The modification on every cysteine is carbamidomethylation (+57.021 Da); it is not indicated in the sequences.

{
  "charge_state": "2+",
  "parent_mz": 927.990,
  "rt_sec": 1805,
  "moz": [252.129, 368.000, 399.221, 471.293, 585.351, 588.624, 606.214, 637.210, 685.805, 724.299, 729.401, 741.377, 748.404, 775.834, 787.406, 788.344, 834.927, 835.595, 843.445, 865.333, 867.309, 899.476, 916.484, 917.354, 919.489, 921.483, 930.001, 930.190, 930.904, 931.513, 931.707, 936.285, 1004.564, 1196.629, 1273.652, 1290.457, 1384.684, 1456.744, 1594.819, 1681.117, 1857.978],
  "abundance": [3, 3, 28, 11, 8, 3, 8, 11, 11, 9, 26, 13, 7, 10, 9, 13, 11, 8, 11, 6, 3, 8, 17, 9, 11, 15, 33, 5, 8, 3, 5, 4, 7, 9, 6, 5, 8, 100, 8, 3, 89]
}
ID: AVIDPETGRPAYNPLNK
Probability correct: 90%
Intensity explained: 40%; Backbone bonds with an ion: 6 of 16; Organism: Caulobacter vibrioides; Neutral mass: 1853.965 Da; Residues the ladder does not order: A1-D4, P5-R9, P10-A11, Y12-N13, N16-K17
What each peak is:
y(4)+	471.293
y(6)+	748.404
y(8)+	916.484
y(13)+	1456.744
b(4)+	399.221
b(13)+	1384.684
b(14)++	741.377
b(15)+	1594.819
y(8)-NH3+	899.476
b(9)-H2O+	921.483
prec-NH3++	919.489

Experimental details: The sample was sourced from Caulobacter vibrioides NA1000. Conditions of this sample: strain: NA1000; medium: PYE. Protease for the digest: trypsin. The peptides were measured on timsTOF Pro.